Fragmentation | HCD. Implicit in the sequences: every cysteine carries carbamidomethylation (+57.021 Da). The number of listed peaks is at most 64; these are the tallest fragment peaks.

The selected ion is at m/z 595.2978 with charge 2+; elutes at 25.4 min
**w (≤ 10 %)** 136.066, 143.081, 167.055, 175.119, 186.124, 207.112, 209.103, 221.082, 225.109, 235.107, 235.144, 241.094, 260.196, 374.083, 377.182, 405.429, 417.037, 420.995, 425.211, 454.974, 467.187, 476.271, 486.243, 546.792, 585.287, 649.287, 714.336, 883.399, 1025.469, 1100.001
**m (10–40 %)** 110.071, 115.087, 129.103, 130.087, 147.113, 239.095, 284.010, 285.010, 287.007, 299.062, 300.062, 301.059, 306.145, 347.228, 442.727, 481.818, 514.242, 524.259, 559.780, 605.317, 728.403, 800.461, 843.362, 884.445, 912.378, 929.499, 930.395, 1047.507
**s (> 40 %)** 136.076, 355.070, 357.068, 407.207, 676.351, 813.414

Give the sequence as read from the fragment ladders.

Precursor at m/z 595.2978 and 2+, hence neutral mass 1188.581 Da.

We read the y series from the C-terminus, starting from water plus a proton (19.018):
y1 147.113: +128.095 = K
y2 260.196: +113.083 = L/I
y3 347.228: +87.032 = S
y4 476.271: +129.043 = E
y5 605.317: +129.046 = E
y6 676.351: +71.034 = A
y7 813.414: +137.063 = H
y8 884.445: +71.031 = A
y9 1047.507: +163.062 = Y
Step from the final y ion to the whole peptide (MH+): 142.08 = tentatively A + A

b series, N-terminal end first, starting from the mass of a proton (1.007):
b2 143.081: +142.074 = tentatively A + A
b3 306.145: +163.064 = Y
b4 377.182: +71.037 = A
b5 514.242: +137.060 = H
b 843.362: +329.120 = an unassigned stretch
b 930.395: +87.033 = S
Interval from the last b ion to the full peptide (MH+ less H2O): 241.18 = a gap consistent with K + L/I

Together the steps give [142.074 Da]YAHAEESLK, with each open stretch written as its mass. Any L could be I.

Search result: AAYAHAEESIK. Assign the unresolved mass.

AA weighs 142.074, for the gap of 142.074.
Calculated mass 1188.578 Da; observed 1188.581 Da.

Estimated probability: 99%
Fragment assignments: 147.113 is y1 | 260.196 is y2 | 347.228 is y3 | 476.271 is y4 | 605.317 is y5 | 676.351 is y6 | 813.414 is y7 | 407.207 is y7^2 | 884.445 is y8 | 442.727 is y8^2 | 1047.507 is y9 | 524.259 is y9^2 | 559.780 is y10^2 | 143.081 is b2 | 306.145 is b3 | 377.182 is b4 | 514.242 is b5 | 843.362 is b8 | 930.395 is b9 | 129.103 is y1-H2O | 130.087 is y1-NH3 | 912.378 is b9-H2O | 1025.469 is b10-H2O | 115.087 is a2 | 486.243 is a5 | 207.112 is int(AY-CO) | 209.103 is int(AH) | 235.107 is int(AY) | 467.187 is int(HAEE) | 110.071 is H immonium | 136.076 is Y immonium